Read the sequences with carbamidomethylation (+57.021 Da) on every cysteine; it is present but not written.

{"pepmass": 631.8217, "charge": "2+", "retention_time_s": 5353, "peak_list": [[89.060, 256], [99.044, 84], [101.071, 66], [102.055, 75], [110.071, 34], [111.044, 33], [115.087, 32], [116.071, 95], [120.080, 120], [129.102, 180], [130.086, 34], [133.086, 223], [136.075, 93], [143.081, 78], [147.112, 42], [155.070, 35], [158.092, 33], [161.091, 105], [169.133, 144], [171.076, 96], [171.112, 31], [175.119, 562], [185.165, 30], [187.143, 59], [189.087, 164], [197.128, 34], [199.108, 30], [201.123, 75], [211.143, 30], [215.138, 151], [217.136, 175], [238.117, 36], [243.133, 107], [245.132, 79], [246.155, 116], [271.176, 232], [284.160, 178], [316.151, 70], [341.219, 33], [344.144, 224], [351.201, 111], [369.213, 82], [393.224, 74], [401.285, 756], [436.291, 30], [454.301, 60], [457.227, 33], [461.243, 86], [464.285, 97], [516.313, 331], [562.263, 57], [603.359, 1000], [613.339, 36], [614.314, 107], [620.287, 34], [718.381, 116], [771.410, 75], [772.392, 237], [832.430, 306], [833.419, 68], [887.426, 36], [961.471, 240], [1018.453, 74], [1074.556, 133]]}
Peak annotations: y1 147.112 | y7 961.471 | y8 1074.556 | b2 189.087 | b7 832.430 | y1-H2O 129.102 | y1-NH3 130.086 | b2-H2O 171.076 | b3-H2O 284.160 | a2 161.091 | Imm-H 110.071
Best hit: TSLNCKKHM(+15.99)K (90%)
Monoisotopic mass: 1261.6271 Da
Bond coverage: 4 of 9
Source protein: Zinc finger protein 236 (Zfp236, S4R299)
Protein positions: 754-763
Organism: Mus musculus
Neutral mass: 1261.629 Da
Residues whose order the peaks leave open: T1-S2, N4-K7, H8-M9

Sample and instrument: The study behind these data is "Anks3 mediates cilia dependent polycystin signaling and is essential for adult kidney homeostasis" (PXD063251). This one is from Mus musculus. Experimental condition: strain: Pkd1 flox/flox; Pax8rtTA; TetOCre; material: primary kidney cell culture; extract: anti-Anks3 immunoprecipitate, 75 kDa gel band. Protein cleavage by trypsin. Which instrument? Q Exactive Plus.